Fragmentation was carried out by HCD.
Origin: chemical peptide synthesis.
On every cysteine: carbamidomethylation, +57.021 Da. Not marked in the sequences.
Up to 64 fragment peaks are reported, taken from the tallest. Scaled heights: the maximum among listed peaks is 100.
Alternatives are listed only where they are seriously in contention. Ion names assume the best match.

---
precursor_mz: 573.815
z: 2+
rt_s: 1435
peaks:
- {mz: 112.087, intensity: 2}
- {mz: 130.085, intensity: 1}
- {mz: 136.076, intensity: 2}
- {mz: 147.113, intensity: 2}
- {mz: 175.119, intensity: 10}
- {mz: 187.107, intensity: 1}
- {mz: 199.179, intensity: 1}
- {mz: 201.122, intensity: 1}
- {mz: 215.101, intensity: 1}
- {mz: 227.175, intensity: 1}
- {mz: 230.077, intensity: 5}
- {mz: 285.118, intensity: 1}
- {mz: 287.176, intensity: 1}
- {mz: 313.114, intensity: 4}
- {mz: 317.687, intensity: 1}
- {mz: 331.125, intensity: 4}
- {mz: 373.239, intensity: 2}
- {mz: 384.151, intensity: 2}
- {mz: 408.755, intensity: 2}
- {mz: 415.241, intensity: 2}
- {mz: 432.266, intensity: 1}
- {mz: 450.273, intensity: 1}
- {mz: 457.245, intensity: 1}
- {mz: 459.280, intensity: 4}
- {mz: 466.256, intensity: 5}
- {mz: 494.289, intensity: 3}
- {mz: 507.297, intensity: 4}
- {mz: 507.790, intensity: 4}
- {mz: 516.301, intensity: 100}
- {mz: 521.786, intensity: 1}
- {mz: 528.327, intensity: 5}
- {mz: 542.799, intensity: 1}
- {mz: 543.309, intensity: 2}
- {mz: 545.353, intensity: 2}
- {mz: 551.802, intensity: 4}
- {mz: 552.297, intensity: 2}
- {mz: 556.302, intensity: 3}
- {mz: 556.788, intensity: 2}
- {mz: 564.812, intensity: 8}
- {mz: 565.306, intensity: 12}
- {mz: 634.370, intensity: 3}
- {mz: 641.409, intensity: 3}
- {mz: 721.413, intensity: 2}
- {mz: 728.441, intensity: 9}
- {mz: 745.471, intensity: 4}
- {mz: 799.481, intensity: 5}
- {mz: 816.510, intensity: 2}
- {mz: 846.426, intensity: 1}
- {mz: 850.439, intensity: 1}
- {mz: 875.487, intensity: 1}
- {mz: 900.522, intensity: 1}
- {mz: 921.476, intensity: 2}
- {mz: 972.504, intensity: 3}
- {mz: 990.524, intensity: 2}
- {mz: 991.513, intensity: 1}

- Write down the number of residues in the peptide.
  The peptide has 10 residues.

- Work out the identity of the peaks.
  175.119 y1+, 432.266 y3+, 545.353 y4+, 745.471 y6+, 373.239 y6++, 816.510 y7+, 408.755 y7++, 459.280 y8++, 516.301 y9++, 230.077 b2+, 331.125 b3+, 972.504 b9+, 415.241 y3-NH3+, 528.327 y4-NH3+, 641.409 y5-NH3+, 728.441 y6-NH3+, 799.481 y7-NH3+, 900.522 y8-NH3+, 450.273 y8-H2O++, 507.297 y9-H2O++, 507.790 y9-NH3++, 313.114 b3-H2O+, 384.151 b4-H2O+, 564.812 precursor-H2O++, 565.306 precursor-NH3++, 199.179 int(IL-CO), 201.122 int(SI), 227.175 int(IL), 112.087 imm. R-NH3

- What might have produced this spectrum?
  DNTASILTRR (confidence 99%)

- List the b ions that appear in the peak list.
  b2, b3 and b9.

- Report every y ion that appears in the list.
  y1, y3, y4, y6, y7, y8 and y9.

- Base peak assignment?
  The ion observed at m/z 516.301 is y9++. It represents the last 9 residues (NTASILTRR), charge 2+.

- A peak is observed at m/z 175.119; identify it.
  The peak at m/z 175.119 belongs to y1+, i.e. the last residue (R), charge 1+.